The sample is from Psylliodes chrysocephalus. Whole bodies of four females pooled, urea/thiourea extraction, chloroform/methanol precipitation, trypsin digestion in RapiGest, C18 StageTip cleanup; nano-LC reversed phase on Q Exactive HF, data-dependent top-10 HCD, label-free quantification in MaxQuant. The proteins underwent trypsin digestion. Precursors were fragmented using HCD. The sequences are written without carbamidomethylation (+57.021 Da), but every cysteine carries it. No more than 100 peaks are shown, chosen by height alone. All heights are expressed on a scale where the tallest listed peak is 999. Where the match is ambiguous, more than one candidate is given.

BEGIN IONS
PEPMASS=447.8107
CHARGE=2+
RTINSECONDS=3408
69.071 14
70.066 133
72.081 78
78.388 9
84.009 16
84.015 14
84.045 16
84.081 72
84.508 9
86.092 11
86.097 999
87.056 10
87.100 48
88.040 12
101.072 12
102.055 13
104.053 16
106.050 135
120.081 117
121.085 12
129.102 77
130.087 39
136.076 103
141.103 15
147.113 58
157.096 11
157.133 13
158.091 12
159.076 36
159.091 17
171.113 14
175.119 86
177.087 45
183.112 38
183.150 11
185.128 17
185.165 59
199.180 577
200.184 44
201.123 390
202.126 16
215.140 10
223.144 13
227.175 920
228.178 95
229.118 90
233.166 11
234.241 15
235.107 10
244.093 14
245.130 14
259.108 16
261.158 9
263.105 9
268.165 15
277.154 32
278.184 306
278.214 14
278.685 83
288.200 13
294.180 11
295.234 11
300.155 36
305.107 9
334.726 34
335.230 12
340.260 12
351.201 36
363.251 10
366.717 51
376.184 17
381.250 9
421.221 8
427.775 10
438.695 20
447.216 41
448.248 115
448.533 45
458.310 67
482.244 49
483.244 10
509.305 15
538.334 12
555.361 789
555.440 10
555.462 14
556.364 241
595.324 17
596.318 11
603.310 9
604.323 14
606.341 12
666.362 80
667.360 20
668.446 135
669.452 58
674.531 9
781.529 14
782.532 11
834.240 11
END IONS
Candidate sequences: {"ILIPGILR": 0.98}
Precursor mass error: +0.7 ppm; Explained intensity: 66%; Bond coverage: 6 of 7; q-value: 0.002; Source protein: Uncharacterized protein (PSYICH_LOCUS3614, A0A9P0CPY9); Taxon: Psylliodes chrysocephalus; Observed mass: 893.607 Da
Peak labels: 175.119 -> y1, 288.200 -> y2, 458.310 -> y4, 555.361 -> y5, 278.184 -> y5²⁺, 668.446 -> y6, 334.726 -> y6²⁺, 781.529 -> y7, 227.175 -> b2, 340.260 -> b3, 158.091 -> y1-NH3, 538.334 -> y5-NH3, 199.180 -> a2, 171.113 -> int GI, 268.165 -> int IPG, 381.250 -> int LIPG, 70.066 -> P immonium, 86.097 -> L/I immonium, 87.100 -> L/I immonium iso1, 200.184 -> a2 iso1, 228.178 -> b2 iso1, 278.685 -> y5²⁺ iso1, 335.230 -> y6²⁺ iso1, 556.364 -> y5 iso1, 669.452 -> y6 iso1, 782.532 -> y7 iso1